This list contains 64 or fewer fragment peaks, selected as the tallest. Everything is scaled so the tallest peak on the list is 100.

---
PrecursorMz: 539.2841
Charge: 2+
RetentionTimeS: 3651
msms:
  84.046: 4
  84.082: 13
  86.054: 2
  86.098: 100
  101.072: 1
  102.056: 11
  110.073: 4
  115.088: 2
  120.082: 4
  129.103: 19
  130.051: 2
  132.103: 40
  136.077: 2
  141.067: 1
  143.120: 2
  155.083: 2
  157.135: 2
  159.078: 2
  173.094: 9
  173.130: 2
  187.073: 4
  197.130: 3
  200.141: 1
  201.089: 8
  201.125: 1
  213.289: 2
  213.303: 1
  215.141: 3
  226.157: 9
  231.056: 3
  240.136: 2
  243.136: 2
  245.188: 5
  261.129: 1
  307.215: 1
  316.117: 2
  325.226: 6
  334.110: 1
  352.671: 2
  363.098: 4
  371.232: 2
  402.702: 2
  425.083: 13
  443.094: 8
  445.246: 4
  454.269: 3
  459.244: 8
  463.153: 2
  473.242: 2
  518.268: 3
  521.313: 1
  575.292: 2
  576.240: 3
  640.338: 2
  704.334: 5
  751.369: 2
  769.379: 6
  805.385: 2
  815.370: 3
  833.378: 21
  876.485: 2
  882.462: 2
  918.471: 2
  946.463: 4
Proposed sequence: KELM[Oxidation]GEEIL
Estimated probability: 0.99
Also possible: none found
Elemental formula: C46H80N10O17S | Calculated monoisotopic mass: 1076.5424 Da | Cleavages seen: 6 of 8 | Neutral mass: 1076.554 Da | Order not fixed by the main ion series: K1-L3
Interpreted peaks: {"E-H2O immonium": 84.046, "K-NH3 immonium": 84.082, "L/I immonium": 86.098, "E immonium": 102.056, "y1": 132.103, "int(GE-CO)": 159.078, "int(GE)": 187.073, "int(EL-CO)": 215.141, "b2-H2O": 240.136, "int(EL)": 243.136, "y2": 245.188, "int(LM[Oxidation])": 261.129, "int(GEE)": 316.117, "int(M[Oxidation]GE)": 334.110, "b6++": 352.671, "b3": 371.232, "b4-CH4SO": 454.269, "int(M[Oxidation]GEE)": 463.153, "b4": 518.268, "b5": 575.292, "b6-CH4SO": 640.338, "b6": 704.334, "b7-CH4SO": 769.379, "a7": 805.385, "b7-H2O": 815.370, "b7": 833.378, "b8-CH4SO": 882.462, "a8": 918.471, "b8": 946.463}

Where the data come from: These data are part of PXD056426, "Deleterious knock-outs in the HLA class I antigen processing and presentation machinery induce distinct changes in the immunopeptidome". The sample was sourced from Homo sapiens. Protease digestion: not performed. Note that the data were acquired on Q Exactive HF with HCD fragmentation.